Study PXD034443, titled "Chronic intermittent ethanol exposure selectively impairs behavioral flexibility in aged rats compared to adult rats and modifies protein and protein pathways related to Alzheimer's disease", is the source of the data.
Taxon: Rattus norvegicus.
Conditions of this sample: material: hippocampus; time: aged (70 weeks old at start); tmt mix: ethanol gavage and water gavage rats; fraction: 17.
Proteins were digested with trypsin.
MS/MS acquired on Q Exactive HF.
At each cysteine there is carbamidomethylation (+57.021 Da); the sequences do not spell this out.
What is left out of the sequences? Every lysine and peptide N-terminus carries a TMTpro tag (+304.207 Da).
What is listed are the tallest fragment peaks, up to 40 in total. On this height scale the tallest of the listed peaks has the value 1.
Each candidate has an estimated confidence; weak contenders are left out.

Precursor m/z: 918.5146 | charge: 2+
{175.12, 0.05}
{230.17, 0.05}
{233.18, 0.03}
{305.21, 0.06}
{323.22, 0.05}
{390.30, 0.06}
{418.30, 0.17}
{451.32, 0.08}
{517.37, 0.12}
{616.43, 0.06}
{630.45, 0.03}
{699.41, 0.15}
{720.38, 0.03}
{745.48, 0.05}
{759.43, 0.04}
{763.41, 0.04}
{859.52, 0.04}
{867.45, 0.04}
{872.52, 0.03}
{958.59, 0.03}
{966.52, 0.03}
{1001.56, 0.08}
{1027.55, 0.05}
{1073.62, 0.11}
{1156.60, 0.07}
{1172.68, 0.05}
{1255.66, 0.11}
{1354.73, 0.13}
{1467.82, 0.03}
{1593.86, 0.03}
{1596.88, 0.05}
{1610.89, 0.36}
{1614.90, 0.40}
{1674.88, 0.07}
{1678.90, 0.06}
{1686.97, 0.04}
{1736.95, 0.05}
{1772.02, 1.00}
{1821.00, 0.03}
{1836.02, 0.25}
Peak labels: 1836.02 -> prec+, 418.30 -> b1+, 699.41 -> y6-CH4SO+, 1354.73 -> y12-CH4SO+, 517.37 -> b2+, 1255.66 -> y11-CH4SO+, 1073.62 -> b7+, 1156.60 -> y10-CH4SO+, 305.21 -> tag ion, 616.43 -> b3+, 390.30 -> a1+, 1172.68 -> b8+, 745.48 -> b4+, 1027.55 -> y9-CH4SO+, 175.12 -> y1+, 859.52 -> b5+, 763.41 -> y6+, 958.59 -> b6+
Best candidate: LVVENVDVLTQM[Oxidation]R
ID confidence: 0.99
Modified residues: oxidation on M12; Chemical formula: C73[13C]7H139N19[15N]2O25S; Backbone bonds with an ion: 9 of 12; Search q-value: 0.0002; Protein match: Nck-associated protein 1 (Nckap1, P55161); Organism: Rattus norvegicus; Order not fixed by the main ion series: L9-M12